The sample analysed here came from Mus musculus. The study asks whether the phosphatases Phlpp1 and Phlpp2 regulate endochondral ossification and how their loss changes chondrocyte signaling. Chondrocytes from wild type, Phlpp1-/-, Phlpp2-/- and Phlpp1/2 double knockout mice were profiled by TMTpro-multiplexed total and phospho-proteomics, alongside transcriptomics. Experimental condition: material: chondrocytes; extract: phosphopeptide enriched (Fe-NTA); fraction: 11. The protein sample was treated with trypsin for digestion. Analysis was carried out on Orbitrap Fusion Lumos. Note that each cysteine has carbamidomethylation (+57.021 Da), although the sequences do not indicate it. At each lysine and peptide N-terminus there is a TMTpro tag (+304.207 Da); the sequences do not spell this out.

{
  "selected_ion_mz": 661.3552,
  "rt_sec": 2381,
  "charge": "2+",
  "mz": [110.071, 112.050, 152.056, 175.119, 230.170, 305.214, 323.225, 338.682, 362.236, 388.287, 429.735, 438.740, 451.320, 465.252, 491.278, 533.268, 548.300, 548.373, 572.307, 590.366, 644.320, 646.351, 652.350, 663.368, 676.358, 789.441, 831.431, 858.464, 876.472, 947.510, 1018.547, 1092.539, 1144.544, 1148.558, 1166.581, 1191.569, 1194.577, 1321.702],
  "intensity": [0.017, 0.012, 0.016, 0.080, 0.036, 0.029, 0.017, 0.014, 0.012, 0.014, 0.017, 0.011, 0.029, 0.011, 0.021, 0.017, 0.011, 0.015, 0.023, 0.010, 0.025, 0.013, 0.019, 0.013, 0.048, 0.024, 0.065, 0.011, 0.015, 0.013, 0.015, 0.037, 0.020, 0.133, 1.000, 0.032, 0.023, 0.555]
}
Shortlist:
1. GEGQLSAAER (90%)
Mods: only the fixed ones | Chemical formula: C48[13C]7H93N15[15N]2O20 | Calculated mass: 1320.6958 Da | Intensity explained: 38% | Taxon: Mus musculus | Observed mass: 1320.696 Da | Residues the ladder does not order: none
What each peak is:
175.119 → y(1)
533.268 → y(5)
646.351 → y(6)
831.431 → y(8)
362.236 → b(1)
491.278 → b(2)
548.300 → b(3)
676.358 → b(4)
789.441 → b(5)
876.472 → b(6)
947.510 → b(7)
1018.547 → b(8)
858.464 → b(6)-H2O
652.350 → precursor-H2O^2
1321.702 → precursor
305.214 → whole tag